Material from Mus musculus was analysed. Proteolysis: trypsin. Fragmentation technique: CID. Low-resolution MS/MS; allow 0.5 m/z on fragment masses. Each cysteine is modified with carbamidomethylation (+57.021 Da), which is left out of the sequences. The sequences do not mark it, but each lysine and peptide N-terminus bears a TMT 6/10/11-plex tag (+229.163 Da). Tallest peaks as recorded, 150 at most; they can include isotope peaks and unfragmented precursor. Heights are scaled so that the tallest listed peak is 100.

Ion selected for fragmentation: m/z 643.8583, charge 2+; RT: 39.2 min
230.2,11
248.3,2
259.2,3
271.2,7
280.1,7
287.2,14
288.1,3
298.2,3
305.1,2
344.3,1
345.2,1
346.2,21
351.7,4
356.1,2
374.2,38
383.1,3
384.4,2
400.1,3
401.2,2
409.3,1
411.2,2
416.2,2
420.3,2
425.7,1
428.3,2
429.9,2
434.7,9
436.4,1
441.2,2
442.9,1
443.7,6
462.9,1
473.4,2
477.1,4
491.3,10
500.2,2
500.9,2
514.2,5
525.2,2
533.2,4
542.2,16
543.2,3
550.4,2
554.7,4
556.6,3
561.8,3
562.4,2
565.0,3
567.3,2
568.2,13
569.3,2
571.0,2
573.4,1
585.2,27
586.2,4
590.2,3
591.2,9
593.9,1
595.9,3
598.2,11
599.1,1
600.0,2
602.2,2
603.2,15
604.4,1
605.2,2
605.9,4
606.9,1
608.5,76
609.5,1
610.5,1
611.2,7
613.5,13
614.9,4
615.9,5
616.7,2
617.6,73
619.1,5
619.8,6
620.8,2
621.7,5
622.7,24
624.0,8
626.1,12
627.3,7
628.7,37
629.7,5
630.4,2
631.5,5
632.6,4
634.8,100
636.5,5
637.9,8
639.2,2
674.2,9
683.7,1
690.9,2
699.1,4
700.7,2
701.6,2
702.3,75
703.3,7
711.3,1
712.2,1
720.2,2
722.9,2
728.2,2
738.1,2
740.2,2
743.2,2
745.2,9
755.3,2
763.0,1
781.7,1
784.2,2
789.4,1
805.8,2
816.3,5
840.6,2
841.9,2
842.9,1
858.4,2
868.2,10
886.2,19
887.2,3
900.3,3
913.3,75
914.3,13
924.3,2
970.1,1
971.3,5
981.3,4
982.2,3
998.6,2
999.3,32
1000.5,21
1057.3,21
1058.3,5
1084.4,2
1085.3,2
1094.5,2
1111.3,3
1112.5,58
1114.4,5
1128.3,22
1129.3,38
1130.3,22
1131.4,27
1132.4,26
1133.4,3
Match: GSPACPSLLR
Reliability: confident
Modified residues: only the fixed ones; Elemental formula: C52[13C]4H96N15[15N]O16S; Monoisotopic mass: 1285.7015 Da; Mass error: +0.4 ppm; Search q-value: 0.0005; Protein match: WD repeat-containing protein 81 (Wdr81, Q5ND34); Species: Mus musculus; Observed mass: 1285.702 Da
Fragment ions:
259.2 → a1
287.2 → b1
346.2 → a2
356.1 → b2-H2O
374.2 → b2
383.1 → y3-H2O
514.2 → a4
542.2 → b4
543.2 → b4 isotope
568.2 → y5-NH3
569.3 → y5-NH3 isotope
585.2 → y5
586.2 → y5 isotope
634.8 → p-H2O 2+
702.3 → b5
703.3 → b5 isotope
745.2 → y6
816.3 → y7
868.2 → b7-H2O
886.2 → b7
887.2 → b7 isotope
913.3 → y8
914.3 → y8 isotope
999.3 → b8
1094.5 → b9-H2O
1112.5 → b9